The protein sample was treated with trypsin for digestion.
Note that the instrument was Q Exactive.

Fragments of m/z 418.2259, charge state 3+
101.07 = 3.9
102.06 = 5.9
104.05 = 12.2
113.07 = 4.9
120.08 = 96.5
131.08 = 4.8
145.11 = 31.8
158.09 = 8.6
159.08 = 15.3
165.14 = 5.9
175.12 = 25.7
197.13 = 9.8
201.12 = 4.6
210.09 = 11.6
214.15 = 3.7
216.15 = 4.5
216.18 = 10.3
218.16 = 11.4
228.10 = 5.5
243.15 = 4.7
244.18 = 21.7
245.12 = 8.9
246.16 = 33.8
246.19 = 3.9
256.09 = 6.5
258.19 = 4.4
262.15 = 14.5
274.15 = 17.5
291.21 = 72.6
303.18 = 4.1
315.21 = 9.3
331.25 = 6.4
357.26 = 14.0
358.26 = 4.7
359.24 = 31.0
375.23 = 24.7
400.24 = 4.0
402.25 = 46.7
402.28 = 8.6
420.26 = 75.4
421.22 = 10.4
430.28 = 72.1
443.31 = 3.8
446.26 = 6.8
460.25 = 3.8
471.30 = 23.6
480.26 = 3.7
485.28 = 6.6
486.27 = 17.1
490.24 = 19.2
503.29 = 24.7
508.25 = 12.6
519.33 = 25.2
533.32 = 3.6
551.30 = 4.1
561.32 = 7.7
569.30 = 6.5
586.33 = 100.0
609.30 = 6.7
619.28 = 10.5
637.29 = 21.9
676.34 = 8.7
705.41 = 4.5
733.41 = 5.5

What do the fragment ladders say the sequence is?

Precursor m/z 418.2259, charge 3+, neutral mass 1251.656 Da.

y series from the C-terminal end, starting value H2O + H+ (19.018):
y1 175.12: +156.10 = R
y2 262.15: +87.03 = S
y3 375.23: +113.08 = L/I
y4 503.29: +128.06 = Q
Interval from the last y ion to the full peptide (MH+): 749.37 = a gap that this step does not resolve

Stepping through the b ions from the N-terminus, beginning from a proton (1.007):
b1 274.15: +273.14 = E with the terminal +144.10
b2 421.22: +147.07 = F
b3 508.25: +87.03 = S
b4 637.29: +129.04 = E

Given the precursor mass, the b ion at 637.29 and the y ion at 503.29 break bonds that are 113.09 apart: L/I

The matched peptide is [iTRAQ4plex]-EFSEIQLSR, calculated mass 1251.658 Da. Caveat: nothing in these steps tells L from I.

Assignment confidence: 99%
Annotated peaks: 101.07 -> immonium Q, 102.06 -> immonium E, 120.08 -> immonium F, 145.11 -> cleaved tag, 158.09 -> y1-NH3, 175.12 -> y1, 243.15 -> y4-H2O++, 245.12 -> y2-NH3, 246.16 -> a1, 262.15 -> y2, 274.15 -> b1, 375.23 -> y3, 421.22 -> b2, 480.26 -> a3, 485.28 -> y4-H2O, 486.27 -> y4-NH3, 490.24 -> b3-H2O, 503.29 -> y4, 508.25 -> b3, 609.30 -> a4, 619.28 -> b4-H2O, 637.29 -> b4